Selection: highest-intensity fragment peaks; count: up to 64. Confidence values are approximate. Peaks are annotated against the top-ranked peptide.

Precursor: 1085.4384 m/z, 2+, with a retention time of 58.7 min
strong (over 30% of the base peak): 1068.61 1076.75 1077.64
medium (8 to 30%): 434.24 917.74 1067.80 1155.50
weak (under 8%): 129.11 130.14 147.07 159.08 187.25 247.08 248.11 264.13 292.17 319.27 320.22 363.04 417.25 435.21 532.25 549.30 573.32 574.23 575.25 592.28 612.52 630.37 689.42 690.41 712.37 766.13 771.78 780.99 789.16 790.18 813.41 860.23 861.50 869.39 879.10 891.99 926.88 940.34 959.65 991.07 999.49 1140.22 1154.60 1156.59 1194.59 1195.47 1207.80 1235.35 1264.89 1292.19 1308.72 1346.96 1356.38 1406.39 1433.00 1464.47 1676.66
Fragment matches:
| m/z | ion |
|---|---|
| 147.07 | y1 |
| 248.11 | y2 |
| 319.27 | y3 |
| 434.24 | y4 |
| 549.30 | y5 |
| 712.37 | y6 |
| 813.41 | y7 |
| 999.49 | y8 |
| 1155.50 | y10 |
| 292.17 | b2 |
| 592.28 | b5 |
| 417.25 | y4-NH3 |
| 780.99 | y14-H2O^2+ |
| 574.23 | b5-H2O |
| 575.25 | b5-NH3 |
| 264.13 | a2 |
| 1076.75 | p-H2O^2+ |
| 435.21 | y4 isotope |
| 1156.59 | y10 isotope |
Candidate: QYANDNGVDGVWTYDDATK with a calcium ion in place of two protons (+37.947 Da) (unlocalised) - very likely, 90%
Protein: Immunoglobulin G-binding protein G (spg, P06654)
Protein's organism: Streptococcus sp.

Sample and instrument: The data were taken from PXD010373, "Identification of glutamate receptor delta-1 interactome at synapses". Species: Mus musculus. Conditions of this sample: strain: Swiss; material: brain synaptic membrane fraction; time: postnatal day 15; extract: immunoprecipitation, on-bead tryptic digest. Protease: trypsin. MS2 spectra: HCD, acquired on Orbitrap Fusion Lumos. Expect fragment mass errors of up to 0.5 m/z.